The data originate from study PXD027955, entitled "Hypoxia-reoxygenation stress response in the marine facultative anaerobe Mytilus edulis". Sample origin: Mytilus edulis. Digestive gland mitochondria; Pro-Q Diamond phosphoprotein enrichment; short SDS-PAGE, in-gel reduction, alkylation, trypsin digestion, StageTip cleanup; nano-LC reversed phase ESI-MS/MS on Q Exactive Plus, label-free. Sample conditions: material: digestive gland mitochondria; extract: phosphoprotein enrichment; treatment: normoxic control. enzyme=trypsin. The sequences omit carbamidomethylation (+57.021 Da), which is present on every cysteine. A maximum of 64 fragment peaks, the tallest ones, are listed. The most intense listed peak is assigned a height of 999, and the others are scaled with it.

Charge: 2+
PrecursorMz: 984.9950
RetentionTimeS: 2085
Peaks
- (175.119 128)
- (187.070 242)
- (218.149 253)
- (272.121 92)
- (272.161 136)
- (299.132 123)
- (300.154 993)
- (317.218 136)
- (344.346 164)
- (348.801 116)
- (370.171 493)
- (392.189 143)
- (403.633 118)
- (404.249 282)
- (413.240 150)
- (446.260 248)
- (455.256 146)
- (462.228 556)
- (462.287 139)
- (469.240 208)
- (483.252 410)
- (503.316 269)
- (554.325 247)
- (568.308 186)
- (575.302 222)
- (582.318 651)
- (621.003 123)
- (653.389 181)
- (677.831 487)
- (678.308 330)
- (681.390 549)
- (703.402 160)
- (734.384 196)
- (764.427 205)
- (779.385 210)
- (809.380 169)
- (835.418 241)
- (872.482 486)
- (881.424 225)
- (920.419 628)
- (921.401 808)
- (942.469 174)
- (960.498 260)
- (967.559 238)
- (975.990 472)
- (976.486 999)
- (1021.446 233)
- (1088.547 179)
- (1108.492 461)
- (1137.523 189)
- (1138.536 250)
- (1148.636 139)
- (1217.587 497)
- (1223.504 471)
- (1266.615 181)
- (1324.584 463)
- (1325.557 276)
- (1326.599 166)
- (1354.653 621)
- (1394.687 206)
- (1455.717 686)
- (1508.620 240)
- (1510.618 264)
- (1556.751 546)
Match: EGIITTHEQEQKEEVAK [99%]
Calculated mass: 1967.9800 Da | Bonds covered: 14 of 16 | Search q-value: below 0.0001 | Taxon: Mytilus edulis | Order not shown by the fragments: E1-G2, A16-K17
Fragment annotation: 218.15 (y2), 317.22 (y3), 446.26 (y4), 575.30 (y5), 703.40 (y6), 960.50 (y8), 1088.55 (y9), 1217.59 (y10), 1354.65 (y11), 677.83 (y11++), 1455.72 (y12), 1556.75 (y13), 835.42 (y14++), 187.07 (b2), 300.15 (b3), 413.24 (b4), 881.42 (b8), 1138.54 (b10), 1394.69 (b12), 734.38 (b7-H2O), 272.16 (a3), 975.99 (prec-H2O++), 976.49 (prec-NH3++)
Looks chimeric with: VGDEDQTDSTGNATDASER (2+), giving 175.12 (y1), 272.12 (b3), 462.23 (y4), 678.31 (y6), 1021.45 (y10), 1223.50 (y12)